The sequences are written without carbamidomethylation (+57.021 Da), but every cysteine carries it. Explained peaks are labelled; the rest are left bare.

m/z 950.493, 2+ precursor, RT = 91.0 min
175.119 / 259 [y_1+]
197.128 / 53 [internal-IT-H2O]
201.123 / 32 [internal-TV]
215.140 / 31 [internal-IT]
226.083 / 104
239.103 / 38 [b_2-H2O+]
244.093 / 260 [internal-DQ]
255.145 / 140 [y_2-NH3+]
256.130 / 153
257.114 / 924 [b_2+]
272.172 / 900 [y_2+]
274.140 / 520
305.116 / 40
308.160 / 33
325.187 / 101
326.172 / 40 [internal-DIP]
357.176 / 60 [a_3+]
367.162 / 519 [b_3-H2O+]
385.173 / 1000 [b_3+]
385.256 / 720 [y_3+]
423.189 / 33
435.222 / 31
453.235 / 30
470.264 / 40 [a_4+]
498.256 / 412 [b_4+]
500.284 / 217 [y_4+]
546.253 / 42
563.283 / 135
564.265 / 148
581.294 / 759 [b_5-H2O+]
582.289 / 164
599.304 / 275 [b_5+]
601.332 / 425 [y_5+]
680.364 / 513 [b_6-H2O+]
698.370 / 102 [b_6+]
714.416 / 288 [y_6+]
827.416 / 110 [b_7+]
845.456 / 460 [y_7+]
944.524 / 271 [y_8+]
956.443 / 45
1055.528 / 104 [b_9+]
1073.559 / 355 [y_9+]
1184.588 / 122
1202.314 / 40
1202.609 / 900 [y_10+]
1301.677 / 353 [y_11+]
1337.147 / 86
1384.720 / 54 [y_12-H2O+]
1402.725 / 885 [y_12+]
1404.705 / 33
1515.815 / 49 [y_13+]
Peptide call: (+27.99)-LDQITVEEVMLTDIPR (0.85)
Mods: formylation on the N-terminus
Theoretical neutral mass: 1898.9659 Da
Cleavages seen: 14 of 15
Source protein: Cyclic di-AMP receptor B (darB, O31698)
Location: 81-96
Protein's organism: Bacillus subtilis

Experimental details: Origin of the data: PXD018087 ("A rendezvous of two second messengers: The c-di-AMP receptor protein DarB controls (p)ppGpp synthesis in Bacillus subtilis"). The sample analysed here came from Bacillus subtilis subsp. subtilis str. 168. The sample: strain: 168; material: affinity pull-down eluate; extract: SDS-PAGE gel band, in-gel trypsin digest. The protease here was trypsin. Fragmentation was done with HCD.